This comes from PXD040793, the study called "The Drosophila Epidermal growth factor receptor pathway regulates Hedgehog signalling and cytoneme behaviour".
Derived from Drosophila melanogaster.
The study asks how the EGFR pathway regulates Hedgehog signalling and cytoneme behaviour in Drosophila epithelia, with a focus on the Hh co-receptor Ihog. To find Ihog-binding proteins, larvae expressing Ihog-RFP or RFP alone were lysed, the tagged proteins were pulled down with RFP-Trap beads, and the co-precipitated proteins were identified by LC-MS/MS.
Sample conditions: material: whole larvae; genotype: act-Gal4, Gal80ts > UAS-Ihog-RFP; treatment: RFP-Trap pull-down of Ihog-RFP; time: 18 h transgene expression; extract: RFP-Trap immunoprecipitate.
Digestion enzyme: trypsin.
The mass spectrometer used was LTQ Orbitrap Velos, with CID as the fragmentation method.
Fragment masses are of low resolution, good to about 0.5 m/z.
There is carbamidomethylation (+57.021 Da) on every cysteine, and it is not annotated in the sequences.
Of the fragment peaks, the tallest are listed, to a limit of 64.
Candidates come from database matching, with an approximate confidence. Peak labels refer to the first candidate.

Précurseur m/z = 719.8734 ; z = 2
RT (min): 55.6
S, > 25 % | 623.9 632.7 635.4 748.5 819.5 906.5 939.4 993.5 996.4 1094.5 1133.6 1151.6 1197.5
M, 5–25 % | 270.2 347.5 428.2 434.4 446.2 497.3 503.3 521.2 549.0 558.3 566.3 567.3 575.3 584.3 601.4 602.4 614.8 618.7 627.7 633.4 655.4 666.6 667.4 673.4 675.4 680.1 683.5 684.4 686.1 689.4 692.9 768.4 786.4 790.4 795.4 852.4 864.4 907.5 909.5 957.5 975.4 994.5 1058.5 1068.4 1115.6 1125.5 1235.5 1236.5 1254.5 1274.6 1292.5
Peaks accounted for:
993.5	y10+
623.9	y13-H2O++
1151.6	y12+
906.5	y9+
632.7	y13++
635.4	y6+
819.5	y8+
748.5	y7+
1094.5	y11+
521.2	y5+
786.4	b9-H2O+
673.4	b8-H2O+
497.3	y10++
503.3	y5-H2O+
907.5	y9+ M+1
1292.5	b14+
428.2	b5-H2O+
602.4	b7-H2O+
994.5	y10+ M+1
1274.6	b14-H2O+
446.2	b5+
975.4	y10-H2O+
Peptide call: SSIGTSSALNSSSLK
Match confidence: 99%
Mods: none
Error: +0.8 ppm
Explained intensity: 55%
Bond coverage: 10 of 14
Neutral mass: 1437.732 Da
Order taken from the database: S11-L14